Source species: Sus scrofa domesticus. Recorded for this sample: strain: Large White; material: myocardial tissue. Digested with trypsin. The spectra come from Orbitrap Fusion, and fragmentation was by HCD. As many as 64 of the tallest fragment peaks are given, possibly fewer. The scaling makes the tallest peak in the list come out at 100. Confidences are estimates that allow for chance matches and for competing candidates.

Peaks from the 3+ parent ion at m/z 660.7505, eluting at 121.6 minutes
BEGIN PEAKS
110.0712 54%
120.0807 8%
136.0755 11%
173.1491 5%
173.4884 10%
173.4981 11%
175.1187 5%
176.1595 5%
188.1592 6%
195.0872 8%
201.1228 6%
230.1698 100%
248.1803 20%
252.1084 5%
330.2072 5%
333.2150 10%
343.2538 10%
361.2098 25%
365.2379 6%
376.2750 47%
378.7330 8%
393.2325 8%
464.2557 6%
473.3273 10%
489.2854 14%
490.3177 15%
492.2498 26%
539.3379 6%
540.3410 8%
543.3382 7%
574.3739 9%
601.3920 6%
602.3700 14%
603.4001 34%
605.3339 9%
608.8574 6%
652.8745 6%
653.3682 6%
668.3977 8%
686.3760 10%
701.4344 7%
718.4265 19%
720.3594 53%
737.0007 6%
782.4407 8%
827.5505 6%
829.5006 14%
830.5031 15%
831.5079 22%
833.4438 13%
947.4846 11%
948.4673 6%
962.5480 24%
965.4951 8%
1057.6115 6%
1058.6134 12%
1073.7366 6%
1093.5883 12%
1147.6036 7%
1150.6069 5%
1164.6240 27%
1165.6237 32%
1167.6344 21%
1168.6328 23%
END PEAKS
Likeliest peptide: HGNTVLTALGGILK(+229.16)K(+229.16) (possible)
Labelled peaks:
imm H 110.0712
b2 195.0872
tag ion 230.1698
y1 376.2750
y12-H2O²⁺ 827.5505
b10-NH3 947.4846
y6 1073.7366